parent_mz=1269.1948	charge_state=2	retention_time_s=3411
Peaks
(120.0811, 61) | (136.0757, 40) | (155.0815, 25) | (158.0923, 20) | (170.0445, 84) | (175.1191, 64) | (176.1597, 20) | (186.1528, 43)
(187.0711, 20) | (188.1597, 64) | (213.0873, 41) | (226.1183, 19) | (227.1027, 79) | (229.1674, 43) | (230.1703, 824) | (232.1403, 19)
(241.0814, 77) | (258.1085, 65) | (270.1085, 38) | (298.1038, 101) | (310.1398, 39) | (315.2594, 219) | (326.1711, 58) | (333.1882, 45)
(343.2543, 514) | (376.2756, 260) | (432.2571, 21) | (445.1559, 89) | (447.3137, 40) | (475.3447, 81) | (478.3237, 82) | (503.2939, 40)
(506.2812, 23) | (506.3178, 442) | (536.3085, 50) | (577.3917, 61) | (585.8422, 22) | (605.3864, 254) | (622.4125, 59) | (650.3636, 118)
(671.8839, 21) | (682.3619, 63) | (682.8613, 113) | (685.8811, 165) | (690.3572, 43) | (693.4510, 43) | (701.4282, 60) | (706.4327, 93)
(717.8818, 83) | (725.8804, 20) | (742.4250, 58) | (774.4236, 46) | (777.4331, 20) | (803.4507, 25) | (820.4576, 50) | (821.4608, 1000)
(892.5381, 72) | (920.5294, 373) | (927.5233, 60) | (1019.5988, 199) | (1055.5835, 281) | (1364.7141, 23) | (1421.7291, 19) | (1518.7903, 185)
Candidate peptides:
1) [TMT6plex]-LYVTDVVPGPPDGAPEVVAVTGR: 0.99
Modifications: a TMT 6/10/11-plex tag on the N-terminus; Molecular formula: C112[13C]4H186N27[15N]O35; Theoretical neutral mass: 2536.3740 Da; Precursor error: +0.4 ppm; Share of listed intensity explained: 74%; Backbone bonds with an ion: 17 of 22; Protein match: Striated muscle-specific serine/threonine-protein kinase (Speg, Q62407)
Peak assignments: 821.4608 [b(5)] | 230.1703 [cleaved tag] | 343.2543 [b(1)] | 506.3178 [b(2)] | 920.5294 [b(6)] | 1055.5835 [y(11)] | 605.3864 [b(3)] | 315.2594 [a(1)] | 1019.5988 [b(7)] | 1518.7903 [y(16)] | 682.8613 [y(14)++] | 706.4327 [b(4)] | 478.3237 [a(2)] | 227.1027 [internal PE] | 892.5381 [a(6)] | 175.1191 [y(1)] | 577.3917 [a(3)] | 701.4282 [y(7)] | 927.5233 [y(9)] | 326.1711 [internal PEV] | 333.1882 [y(3)] | 213.0873 [internal PD] | 136.0757 [immonium Y] | 503.2939 [y(5)] | 310.1398 [internal PPD] | 270.1085 [internal PDG] | 155.0815 [internal PG] | 803.4507 [b(5)-H2O] | 1364.7141 [y(14)] | 432.2571 [y(4)] | 158.0923 [y(1)-NH3] | 232.1403 [y(2)] | 1421.7291 [y(15)] | 226.1183 [internal GAP]

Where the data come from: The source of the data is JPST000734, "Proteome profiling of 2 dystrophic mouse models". organism=Mus musculus. Sample conditions: strain: C57BL/6 background; material: tibialis anterior muscle; health: mixed: healthy and Duchenne muscular dystrophy models; time: 80 weeks of age; multiplexed genotypes: wild type, mdx, mdx52 (3 mice each); fraction: IEF fraction 16. Protease for the digest: trypsin. Mass spectrometer Q Exactive, fragmentation HCD.